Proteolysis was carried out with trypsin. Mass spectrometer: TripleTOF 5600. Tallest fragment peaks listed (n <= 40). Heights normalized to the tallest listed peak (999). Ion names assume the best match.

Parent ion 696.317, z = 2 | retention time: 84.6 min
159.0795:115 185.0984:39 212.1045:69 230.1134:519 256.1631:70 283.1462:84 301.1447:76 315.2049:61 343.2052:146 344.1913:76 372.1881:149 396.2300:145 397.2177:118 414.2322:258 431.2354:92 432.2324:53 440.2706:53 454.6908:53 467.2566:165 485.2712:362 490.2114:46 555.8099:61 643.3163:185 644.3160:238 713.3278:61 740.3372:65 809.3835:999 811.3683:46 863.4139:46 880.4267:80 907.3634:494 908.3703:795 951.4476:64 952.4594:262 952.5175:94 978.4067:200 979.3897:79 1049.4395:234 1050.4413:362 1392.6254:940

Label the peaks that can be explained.
y3 +QQR = 431.24, y5 +PD = 643.32, y7 +PS[Phospho] = 907.36, y8 +A = 978.41, y9 +A = 1049.44, b2 +SA = 159.08, b3 +A = 230.11, b5 +IA = 414.23, b6 +A = 485.27, y7-H3PO4 = 809.38, y8-H3PO4 = 880.43, b3-H2O = 212.10, b6-H2O = 467.26, b10-H3PO4 = 863.41, internal-AAI = 256.16

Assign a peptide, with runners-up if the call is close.
SAAIAAPS[Phospho]PDQQR
Confidence in the match: 99%
Runners-up: none

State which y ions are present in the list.
y3, y5, y7, y8 and y9.